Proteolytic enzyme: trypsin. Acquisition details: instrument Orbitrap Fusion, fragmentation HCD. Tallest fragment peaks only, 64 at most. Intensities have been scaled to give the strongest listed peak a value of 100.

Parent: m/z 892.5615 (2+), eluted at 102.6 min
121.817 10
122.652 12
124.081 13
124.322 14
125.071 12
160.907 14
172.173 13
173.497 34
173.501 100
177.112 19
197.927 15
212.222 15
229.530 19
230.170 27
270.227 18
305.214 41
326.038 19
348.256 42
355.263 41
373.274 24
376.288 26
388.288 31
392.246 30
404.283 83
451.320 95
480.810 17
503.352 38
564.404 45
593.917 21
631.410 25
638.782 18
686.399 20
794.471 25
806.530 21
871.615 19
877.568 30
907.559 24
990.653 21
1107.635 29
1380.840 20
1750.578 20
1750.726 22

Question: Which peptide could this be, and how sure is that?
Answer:
- [+304.2071]-VVQYLAELLK[+304.2071] (confidence 99%)

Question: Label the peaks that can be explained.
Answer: 451.320 is y1; 564.404 is y2; 806.530 is y4; 877.568 is y5; 990.653 is y6; 1380.840 is y9; 404.283 is b1; 503.352 is b2; 631.410 is b3; 794.471 is b4; 907.559 is b5; 1107.635 is b7; 376.288 is a1; 305.214 is tag ion

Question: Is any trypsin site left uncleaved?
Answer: None.

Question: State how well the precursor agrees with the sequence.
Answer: The deviation from the calculated m/z of 892.5625 is -1.1 ppm.

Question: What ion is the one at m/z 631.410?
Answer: The signal at m/z 631.410 corresponds to b3, namely the first 3 residues (VVQ), charge 1+.